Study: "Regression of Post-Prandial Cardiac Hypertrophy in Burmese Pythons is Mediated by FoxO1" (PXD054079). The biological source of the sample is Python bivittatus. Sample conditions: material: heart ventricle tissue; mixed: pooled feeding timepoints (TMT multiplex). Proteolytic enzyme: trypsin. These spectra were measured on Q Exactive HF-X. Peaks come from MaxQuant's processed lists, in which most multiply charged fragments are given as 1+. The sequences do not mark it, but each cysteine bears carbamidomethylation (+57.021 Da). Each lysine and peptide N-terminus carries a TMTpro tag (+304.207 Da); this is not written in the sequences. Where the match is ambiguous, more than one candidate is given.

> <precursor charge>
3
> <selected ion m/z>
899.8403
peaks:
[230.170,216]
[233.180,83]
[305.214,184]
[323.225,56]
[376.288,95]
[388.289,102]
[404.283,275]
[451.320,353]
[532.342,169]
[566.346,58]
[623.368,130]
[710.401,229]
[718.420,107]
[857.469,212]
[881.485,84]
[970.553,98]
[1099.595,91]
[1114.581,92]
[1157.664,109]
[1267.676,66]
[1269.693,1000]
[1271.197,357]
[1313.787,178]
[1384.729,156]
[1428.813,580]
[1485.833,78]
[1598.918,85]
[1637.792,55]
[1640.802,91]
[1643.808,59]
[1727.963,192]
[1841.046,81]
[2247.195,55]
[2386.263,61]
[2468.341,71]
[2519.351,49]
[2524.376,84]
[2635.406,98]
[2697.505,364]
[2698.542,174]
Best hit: VQWYKDGIEIFSGDK, 99%
PTMs: only the fixed ones
Precursor error: -0.2 ppm
Matched intensity: 75%
Bond coverage: 14 of 14
Protein match: Titin (TTN, A0A9F5I8Y1)
Position in protein: 2184-2198
Species: Python bivittatus
Neutral mass: 2696.499 Da
Order not shown by the fragments: none
Annotation: 305.214 = cleaved tag, 376.288 = a(1), 404.283 = b(1), 451.320 = y(1), 532.342 = b(2), 566.346 = y(2), 623.368 = y(3), 710.401 = y(4), 718.420 = b(3), 857.469 = y(5), 881.485 = b(4), 970.553 = y(6), 1099.595 = y(7), 1269.693 = y(9), 1313.787 = b(5), 1384.729 = y(10), 1428.813 = b(6), 1485.833 = b(7), 1598.918 = b(8), 1727.963 = b(9), 1841.046 = b(10), 2247.195 = b(14), 2697.505 = precursor, 2698.542 = precursor isotope